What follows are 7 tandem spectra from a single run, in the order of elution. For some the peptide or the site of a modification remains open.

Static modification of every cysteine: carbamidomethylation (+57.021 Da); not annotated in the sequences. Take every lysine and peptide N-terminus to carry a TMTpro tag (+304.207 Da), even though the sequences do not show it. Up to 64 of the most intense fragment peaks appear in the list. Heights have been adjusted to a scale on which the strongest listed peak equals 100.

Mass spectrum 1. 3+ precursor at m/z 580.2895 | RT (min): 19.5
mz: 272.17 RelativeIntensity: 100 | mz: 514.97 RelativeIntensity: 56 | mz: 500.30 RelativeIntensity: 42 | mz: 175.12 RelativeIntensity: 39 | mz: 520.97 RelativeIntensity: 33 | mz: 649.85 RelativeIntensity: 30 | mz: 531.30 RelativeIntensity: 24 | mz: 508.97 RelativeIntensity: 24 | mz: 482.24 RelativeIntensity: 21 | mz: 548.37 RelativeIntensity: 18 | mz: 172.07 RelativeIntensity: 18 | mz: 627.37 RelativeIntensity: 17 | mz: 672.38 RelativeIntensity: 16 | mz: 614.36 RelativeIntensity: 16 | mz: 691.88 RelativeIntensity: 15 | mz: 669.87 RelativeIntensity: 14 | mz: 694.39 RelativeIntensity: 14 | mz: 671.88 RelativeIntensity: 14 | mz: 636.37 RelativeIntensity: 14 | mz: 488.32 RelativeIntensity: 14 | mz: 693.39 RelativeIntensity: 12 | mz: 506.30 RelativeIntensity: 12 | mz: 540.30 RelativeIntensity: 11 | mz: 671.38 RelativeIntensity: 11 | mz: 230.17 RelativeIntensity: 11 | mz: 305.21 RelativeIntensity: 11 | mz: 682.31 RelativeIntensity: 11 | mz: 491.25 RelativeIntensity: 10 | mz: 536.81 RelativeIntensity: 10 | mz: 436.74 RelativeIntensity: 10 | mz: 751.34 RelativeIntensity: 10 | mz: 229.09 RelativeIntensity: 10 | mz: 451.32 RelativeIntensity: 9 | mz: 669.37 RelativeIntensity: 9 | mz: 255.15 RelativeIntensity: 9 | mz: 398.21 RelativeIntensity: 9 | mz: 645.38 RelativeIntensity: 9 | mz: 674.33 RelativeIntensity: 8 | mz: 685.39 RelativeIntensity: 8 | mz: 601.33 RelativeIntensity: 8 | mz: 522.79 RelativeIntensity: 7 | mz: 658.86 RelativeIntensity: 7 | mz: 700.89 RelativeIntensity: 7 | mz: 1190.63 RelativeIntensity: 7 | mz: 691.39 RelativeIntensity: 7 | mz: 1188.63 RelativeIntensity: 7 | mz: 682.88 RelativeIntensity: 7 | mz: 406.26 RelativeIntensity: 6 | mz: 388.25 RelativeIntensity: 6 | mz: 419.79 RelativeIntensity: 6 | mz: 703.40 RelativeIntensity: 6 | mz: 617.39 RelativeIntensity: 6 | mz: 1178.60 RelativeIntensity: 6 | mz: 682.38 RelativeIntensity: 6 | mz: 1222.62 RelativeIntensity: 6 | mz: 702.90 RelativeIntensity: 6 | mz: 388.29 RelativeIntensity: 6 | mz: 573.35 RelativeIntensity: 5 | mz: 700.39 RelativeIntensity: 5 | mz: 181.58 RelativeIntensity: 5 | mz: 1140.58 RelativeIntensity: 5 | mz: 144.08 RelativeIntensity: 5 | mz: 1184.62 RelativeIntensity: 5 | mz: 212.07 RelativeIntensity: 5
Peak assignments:
y1: 175.12
y2-NH3: 255.15
y2: 272.17
whole tag: 305.21
y4-H3PO4: 398.21
b1: 406.26
b2++: 419.79
b3++: 488.32
b5-H3PO4++: 573.35
Sequences that fit:
- TKHTS[Phospho]GS[Phospho]PR 80%
- TKHT[Phospho]SGS[Phospho]PR 15%
Too few site-determining ions to place the modification firmly.
From protein: CDK5 and ABL1 enzyme substrate 2 (CABLES2, Q9BTV7)
Taxon: Homo sapiens

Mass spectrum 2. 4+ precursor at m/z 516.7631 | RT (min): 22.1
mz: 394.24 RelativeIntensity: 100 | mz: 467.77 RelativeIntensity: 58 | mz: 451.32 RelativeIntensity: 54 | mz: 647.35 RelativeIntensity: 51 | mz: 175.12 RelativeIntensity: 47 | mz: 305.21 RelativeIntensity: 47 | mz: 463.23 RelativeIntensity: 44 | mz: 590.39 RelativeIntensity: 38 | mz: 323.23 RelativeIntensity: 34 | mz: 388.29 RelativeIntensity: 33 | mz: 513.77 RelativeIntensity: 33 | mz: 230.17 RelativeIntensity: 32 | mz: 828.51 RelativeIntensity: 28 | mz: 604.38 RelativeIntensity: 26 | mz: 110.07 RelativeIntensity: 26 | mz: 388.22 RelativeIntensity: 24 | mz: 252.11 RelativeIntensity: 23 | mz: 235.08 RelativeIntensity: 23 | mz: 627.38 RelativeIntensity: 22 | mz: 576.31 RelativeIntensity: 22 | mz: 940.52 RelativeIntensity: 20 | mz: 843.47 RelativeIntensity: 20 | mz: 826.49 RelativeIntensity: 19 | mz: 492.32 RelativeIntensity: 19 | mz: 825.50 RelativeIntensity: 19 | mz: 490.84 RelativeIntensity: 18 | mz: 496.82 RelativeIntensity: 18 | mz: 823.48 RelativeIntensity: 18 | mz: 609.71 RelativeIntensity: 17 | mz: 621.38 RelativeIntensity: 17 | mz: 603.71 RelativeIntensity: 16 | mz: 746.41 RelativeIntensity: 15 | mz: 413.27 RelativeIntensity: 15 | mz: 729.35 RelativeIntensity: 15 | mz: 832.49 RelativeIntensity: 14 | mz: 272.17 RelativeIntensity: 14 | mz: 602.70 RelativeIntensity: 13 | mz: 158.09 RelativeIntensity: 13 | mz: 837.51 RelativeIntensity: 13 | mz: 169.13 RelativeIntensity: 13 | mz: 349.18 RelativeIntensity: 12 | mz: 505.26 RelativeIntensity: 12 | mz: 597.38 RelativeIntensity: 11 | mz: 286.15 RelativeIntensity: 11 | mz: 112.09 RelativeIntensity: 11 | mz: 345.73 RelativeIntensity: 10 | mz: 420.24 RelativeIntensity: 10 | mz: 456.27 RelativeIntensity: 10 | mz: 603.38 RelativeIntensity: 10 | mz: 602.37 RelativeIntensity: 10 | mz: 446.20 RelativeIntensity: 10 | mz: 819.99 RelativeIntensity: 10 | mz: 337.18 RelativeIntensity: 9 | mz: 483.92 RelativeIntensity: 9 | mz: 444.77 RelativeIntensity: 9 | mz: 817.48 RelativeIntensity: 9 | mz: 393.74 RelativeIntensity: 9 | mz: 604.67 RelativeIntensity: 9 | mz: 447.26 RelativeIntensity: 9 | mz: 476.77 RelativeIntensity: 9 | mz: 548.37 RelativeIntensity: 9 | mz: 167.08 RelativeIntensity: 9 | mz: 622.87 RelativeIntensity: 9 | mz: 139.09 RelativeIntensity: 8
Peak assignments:
immonium H: 110.07
immonium R-NH3: 112.09
y1-NH3: 158.09
y1: 175.12
whole tag: 305.21
y3: 349.18
y4-NH3: 446.20
y4: 463.23
b7-H3PO4++: 513.77
y5: 576.31
y6: 647.35
y7: 746.41
y8: 843.47
y9: 940.52
Sequences that fit:
- NHSGSRT[Phospho]PPVALNSSR 50%
- NHS[Phospho]GSRTPPVALNSSR 30%
- NHSGS[Phospho]RTPPVALNSSR 15%
Too few site-determining ions to place the modification firmly.
From protein: Serine/arginine repetitive matrix protein 2 (SRRM2, Q9UQ35)
Taxon: Homo sapiens

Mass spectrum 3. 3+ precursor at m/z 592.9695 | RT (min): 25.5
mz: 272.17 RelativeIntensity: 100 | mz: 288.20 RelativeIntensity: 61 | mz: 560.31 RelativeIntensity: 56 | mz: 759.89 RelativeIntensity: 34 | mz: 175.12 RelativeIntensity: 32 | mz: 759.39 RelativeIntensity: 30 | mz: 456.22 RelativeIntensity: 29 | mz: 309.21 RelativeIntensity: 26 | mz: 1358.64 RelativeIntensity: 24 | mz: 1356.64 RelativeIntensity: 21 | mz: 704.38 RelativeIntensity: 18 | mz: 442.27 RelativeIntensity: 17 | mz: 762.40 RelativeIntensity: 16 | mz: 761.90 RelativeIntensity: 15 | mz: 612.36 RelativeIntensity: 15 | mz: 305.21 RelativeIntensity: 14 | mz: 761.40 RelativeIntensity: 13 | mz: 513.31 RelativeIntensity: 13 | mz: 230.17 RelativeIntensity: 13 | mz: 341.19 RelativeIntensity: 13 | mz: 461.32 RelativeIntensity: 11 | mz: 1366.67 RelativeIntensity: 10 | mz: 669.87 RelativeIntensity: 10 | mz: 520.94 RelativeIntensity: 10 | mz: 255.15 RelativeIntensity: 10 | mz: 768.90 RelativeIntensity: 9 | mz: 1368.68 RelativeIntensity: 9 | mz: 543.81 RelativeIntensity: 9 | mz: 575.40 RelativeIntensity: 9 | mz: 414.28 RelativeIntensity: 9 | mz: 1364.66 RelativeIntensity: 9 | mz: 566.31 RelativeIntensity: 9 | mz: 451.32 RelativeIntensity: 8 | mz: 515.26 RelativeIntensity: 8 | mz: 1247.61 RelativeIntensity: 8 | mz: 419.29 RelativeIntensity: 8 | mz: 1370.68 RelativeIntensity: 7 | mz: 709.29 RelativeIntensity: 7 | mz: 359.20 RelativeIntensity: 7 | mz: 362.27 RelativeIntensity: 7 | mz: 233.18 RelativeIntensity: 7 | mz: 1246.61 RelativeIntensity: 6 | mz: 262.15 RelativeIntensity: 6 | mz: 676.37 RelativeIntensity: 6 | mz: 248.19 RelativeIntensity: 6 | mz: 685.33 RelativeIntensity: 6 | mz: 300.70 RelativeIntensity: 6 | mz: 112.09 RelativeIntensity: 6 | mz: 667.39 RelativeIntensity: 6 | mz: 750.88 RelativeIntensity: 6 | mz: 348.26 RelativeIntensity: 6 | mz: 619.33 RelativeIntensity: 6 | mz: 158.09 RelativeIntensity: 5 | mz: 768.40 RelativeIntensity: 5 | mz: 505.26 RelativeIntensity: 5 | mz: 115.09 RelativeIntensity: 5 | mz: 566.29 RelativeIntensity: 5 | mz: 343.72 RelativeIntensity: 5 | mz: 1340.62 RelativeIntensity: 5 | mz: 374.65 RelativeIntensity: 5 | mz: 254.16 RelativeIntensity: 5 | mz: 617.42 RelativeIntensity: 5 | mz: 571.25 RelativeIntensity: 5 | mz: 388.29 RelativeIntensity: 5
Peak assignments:
immonium R-NH3: 112.09
y1-NH3: 158.09
y1: 175.12
y2-H2O: 254.16
y2-NH3: 255.15
y2: 272.17
whole tag: 305.21
y3-H3PO4: 341.19
a1: 414.28
b1: 442.27
y4-H3PO4: 456.22
b2: 513.31
precursor-H3PO4+++: 560.31
y5-H3PO4: 571.25
b5++: 612.36
y8-H3PO4++: 619.33
b6++: 669.87
b3: 676.37
b7-H3PO4++: 704.38
Sequences that fit:
- HAYKDDS[Phospho]PR 99%
Molecular formula: C62[13C]14H120N17[15N]4O25P
Share of listed intensity explained: 42%
Bond coverage: 7 of 8
From protein: A-kinase anchor protein 17A (AKAP17A, Q02040)
Taxon: Homo sapiens

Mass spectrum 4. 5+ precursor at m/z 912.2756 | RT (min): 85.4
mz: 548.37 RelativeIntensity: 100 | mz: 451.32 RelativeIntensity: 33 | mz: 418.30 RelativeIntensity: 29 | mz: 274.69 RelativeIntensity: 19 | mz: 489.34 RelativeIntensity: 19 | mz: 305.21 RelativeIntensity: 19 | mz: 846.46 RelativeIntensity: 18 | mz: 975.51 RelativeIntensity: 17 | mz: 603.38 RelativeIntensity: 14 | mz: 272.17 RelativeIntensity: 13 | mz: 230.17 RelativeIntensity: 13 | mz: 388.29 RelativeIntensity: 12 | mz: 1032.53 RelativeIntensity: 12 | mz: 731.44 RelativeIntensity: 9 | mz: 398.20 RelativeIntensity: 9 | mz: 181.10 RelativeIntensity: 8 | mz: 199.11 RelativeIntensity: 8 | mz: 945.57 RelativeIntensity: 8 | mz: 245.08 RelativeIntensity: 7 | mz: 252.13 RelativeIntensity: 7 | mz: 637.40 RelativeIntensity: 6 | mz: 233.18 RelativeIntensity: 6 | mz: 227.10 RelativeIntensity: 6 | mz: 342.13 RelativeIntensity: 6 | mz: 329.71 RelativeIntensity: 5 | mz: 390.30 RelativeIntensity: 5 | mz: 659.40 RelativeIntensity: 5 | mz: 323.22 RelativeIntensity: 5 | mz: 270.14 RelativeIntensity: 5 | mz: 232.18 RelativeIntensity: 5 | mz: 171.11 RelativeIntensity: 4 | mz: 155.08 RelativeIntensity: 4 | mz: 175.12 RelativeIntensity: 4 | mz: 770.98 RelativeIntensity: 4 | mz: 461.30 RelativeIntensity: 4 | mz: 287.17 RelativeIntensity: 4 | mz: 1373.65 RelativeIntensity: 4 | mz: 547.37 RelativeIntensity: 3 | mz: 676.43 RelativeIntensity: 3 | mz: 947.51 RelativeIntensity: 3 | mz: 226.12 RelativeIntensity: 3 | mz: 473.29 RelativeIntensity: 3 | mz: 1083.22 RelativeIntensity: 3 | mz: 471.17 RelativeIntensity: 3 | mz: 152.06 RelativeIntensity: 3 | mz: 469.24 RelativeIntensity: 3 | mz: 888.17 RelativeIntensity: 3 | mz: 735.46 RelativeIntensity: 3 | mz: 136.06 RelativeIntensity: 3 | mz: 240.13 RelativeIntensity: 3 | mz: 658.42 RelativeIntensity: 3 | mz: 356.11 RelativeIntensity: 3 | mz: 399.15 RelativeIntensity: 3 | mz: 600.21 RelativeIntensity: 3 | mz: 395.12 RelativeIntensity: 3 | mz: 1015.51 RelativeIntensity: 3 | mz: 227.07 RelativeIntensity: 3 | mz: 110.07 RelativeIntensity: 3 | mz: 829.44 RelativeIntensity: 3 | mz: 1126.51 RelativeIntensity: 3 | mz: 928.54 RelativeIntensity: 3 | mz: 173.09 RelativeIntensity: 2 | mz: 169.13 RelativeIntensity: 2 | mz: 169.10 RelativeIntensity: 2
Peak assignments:
GP internal: 155.08
AP internal: 169.10
VA internal: 171.11
TA internal: 173.09
PT-H2O internal: 181.10
PT internal: 199.11
QP internal: 226.12
DE-H2O internal: 227.07
PE internal: 227.10
DE internal: 245.08
APT-H2O internal: 252.13
APT internal: 270.14
y2++: 274.69
whole tag: 305.21
PED internal: 342.13
a1: 390.30
PTAQ internal: 398.20
DEGP internal: 399.15
b1: 418.30
y1: 451.32
PEDE internal: 471.17
y6++: 473.29
b2: 489.34
y2: 548.37
PEDEE internal: 600.21
b3: 603.38
y3-H2O: 658.42
y3-NH3: 659.40
y3: 676.43
b4: 731.44
b5-NH3: 829.44
b5: 846.46
y6-NH3: 928.54
y6: 945.57
a6: 947.51
b6: 975.51
b7-NH3: 1015.51
b7: 1032.53
b10: 1373.65
Sequences that fit:
- LANQDEGPEDEEDEVPKKQNS[Phospho]PVAPTAQPK 90%
Molecular formula: C169[13C]28H319N42[15N]8O69P
Share of listed intensity explained: 78%
Bond coverage: 12 of 29
From protein: Coiled-coil and C2 domain-containing protein 1A (CC2D1A, Q6P1N0)
Taxon: Homo sapiens

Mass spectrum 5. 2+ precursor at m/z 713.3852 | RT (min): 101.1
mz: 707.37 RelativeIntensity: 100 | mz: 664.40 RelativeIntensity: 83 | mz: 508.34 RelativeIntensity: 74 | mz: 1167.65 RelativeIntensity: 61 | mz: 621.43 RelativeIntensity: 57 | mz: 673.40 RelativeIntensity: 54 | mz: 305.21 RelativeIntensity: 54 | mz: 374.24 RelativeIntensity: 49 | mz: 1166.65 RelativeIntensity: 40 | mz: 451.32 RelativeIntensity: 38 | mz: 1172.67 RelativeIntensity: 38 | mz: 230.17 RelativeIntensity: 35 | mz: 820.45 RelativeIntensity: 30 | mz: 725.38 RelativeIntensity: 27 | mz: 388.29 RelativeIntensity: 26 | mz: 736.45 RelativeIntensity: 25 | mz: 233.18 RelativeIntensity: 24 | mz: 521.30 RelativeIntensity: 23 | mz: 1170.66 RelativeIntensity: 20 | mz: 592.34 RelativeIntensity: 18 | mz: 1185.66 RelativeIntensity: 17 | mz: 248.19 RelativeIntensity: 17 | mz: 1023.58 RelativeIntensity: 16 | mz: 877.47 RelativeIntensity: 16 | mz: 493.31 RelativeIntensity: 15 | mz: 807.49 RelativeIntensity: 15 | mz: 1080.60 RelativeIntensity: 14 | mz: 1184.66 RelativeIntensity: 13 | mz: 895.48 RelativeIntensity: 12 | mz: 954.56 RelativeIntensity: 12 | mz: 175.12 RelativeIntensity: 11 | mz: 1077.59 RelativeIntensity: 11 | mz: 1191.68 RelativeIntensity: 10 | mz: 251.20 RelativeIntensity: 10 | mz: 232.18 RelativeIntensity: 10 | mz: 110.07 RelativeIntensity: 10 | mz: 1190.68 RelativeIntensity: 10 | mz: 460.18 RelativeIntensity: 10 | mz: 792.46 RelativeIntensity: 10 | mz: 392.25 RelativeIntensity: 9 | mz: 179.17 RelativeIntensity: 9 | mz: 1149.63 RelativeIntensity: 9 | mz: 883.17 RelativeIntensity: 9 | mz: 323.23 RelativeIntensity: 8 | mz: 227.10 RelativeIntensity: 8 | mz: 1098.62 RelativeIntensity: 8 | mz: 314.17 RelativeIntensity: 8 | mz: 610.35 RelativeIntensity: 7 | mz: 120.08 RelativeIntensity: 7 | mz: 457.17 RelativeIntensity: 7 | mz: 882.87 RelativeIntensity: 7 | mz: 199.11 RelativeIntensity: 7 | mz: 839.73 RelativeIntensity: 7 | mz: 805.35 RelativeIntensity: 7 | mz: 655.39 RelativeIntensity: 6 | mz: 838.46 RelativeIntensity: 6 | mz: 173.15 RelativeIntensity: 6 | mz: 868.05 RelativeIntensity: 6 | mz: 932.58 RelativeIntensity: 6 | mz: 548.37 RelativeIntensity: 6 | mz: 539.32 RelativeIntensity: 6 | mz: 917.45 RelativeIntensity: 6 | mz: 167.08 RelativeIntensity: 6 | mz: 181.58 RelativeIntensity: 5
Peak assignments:
immonium F: 120.08
whole tag: 305.21
y1: 451.32
y2: 508.34
b2-H3PO4: 521.30
b3-H3PO4: 592.34
y3: 621.43
precursor-H3PO4++: 664.40
b4-H3PO4: 707.37
y4: 736.45
b4: 805.35
y5: 807.49
b5-H3PO4: 820.45
b6-H3PO4: 877.47
y6: 954.56
Sequences that fit:
- S[Phospho]FADIGK 99%
Molecular formula: C49[13C]14H103N10[15N]4O20P
Share of listed intensity explained: 43%
Bond coverage: 6 of 6

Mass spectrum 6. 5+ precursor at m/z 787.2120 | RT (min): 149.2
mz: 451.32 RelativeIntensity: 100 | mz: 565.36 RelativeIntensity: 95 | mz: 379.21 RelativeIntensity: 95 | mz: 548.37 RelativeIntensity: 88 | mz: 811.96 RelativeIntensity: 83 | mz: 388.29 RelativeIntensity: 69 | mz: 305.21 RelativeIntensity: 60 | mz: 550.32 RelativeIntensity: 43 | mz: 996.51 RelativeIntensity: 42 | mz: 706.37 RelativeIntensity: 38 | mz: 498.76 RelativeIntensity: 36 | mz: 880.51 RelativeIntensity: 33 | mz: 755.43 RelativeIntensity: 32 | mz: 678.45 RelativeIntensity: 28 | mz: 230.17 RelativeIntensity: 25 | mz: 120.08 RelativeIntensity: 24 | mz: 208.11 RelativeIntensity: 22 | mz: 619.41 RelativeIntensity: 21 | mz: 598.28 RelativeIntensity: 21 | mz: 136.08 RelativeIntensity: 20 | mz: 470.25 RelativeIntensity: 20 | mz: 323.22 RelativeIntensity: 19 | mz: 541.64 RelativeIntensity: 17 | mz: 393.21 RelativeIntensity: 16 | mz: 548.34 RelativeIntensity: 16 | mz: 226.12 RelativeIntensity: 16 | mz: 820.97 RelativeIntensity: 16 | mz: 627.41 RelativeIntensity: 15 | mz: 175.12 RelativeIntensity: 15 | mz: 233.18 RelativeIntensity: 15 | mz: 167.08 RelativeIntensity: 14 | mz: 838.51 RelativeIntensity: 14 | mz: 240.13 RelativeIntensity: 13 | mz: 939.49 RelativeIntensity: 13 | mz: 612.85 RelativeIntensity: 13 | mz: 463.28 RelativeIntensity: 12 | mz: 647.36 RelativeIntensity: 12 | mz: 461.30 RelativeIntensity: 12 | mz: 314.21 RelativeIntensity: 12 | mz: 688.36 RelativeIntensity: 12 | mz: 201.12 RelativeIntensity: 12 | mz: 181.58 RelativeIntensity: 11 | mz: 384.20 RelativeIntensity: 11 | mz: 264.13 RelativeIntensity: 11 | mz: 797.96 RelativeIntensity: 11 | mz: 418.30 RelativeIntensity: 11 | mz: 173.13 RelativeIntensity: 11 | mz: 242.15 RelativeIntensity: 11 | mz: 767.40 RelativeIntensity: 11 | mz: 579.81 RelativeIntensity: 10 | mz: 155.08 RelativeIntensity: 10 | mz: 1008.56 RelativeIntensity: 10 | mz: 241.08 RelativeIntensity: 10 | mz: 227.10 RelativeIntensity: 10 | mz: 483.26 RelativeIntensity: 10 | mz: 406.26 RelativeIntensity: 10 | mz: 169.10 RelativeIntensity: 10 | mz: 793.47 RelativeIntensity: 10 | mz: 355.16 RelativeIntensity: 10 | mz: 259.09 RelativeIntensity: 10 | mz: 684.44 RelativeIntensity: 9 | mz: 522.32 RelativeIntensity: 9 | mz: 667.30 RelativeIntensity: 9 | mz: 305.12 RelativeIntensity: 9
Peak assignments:
whole tag: 305.21
b1: 406.26
y1: 451.32
b2: 463.28
PGSQL internal: 483.26
a3: 522.32
y2-NH3: 548.34
b3: 550.32
y2: 565.36
PGSQLD internal: 598.28
PPK internal: 627.41
y3: 678.45
GPPK internal: 684.44
b5-H3PO4: 706.37
y4: 793.47
b12-H3PO4++: 820.97
PGGPPK internal: 838.51
y5: 880.51
y6: 1008.56
Sequences that fit:
- TGSSS[Phospho]PPGGPPKPGSQLDSMLGSLQSDLNK 70%
- TGSS[Phospho]SPPGGPPKPGSQLDSMLGSLQSDLNK 20%
Too few site-determining ions to place the modification firmly.
From protein: Paxillin (PXN, P49023)
Taxon: Homo sapiens

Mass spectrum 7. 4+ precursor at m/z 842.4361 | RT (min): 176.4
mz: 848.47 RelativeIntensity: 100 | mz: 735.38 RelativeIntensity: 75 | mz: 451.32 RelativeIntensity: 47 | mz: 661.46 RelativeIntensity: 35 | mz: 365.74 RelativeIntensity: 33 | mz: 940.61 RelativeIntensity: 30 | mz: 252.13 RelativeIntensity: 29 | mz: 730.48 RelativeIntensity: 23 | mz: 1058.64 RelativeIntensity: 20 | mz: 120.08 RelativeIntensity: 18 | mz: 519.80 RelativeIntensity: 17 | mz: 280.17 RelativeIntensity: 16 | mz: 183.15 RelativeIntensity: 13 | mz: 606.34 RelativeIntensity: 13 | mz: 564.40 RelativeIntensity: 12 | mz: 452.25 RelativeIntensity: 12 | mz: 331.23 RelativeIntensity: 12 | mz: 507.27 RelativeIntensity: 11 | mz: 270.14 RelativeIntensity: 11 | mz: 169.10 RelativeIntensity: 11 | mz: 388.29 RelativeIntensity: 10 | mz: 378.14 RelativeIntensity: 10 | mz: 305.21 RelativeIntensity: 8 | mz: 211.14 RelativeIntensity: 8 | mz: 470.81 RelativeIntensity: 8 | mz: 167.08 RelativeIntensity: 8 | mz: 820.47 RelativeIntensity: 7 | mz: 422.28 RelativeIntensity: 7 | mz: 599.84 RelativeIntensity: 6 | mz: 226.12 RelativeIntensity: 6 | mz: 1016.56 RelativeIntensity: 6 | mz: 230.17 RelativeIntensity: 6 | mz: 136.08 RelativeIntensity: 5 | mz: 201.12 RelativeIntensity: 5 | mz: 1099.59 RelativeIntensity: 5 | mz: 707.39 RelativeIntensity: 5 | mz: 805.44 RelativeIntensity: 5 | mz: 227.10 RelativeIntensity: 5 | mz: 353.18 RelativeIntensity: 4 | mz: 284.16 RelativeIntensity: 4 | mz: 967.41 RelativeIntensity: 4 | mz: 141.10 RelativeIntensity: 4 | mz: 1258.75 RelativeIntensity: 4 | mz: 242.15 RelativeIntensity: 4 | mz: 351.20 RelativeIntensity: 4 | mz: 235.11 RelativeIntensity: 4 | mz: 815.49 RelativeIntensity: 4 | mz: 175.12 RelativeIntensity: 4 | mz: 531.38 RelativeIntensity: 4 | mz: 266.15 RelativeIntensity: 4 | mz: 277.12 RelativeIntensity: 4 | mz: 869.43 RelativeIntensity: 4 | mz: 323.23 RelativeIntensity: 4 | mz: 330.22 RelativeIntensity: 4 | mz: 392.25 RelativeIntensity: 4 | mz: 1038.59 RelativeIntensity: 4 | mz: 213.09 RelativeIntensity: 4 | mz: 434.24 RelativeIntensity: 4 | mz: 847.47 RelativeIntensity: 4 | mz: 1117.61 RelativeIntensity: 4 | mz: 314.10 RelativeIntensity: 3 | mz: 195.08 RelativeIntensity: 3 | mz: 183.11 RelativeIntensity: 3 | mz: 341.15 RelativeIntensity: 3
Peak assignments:
immonium F: 120.08
PA-CO internal: 141.10
PA internal: 169.10
TV-H2O internal: 183.11
IP-CO internal: 183.15
TV internal: 201.12
IP internal: 211.14
FS internal: 235.11
PAT-H2O internal: 252.13
PAT internal: 270.14
FE internal: 277.12
whole tag: 305.21
y3++: 331.23
y4-H3PO4++: 365.74
PLS[Phospho] internal: 378.14
b1: 392.25
y5-H3PO4++: 422.28
y1: 451.32
y6-H3PO4++: 470.81
b2: 507.27
y6++: 519.80
y2: 564.40
b3: 606.34
y3: 661.46
a4: 707.39
y4-H3PO4: 730.48
b4: 735.38
a5: 820.47
b5: 848.47
y6-H3PO4: 940.61
b7: 1016.56
y6: 1038.59
b8-H2O: 1099.59
b8: 1117.61
Sequences that fit:
- SDVEIPATVTAFSFEDDTVPLS[Phospho]PLK 99%
Molecular formula: C137[13C]14H239N28[15N]4O51P
Share of listed intensity explained: 77%
Bond coverage: 11 of 24
From protein: Gamma-adducin (ADD3, Q9UEY8)
Taxon: Homo sapiens

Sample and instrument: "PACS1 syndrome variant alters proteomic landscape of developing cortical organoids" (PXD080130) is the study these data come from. This one is from Homo sapiens. Experimental condition: material: cortical organoids. The enzyme used for digestion was trypsin. Recorded with HCD fragmentation (instrument: Orbitrap Fusion Lumos).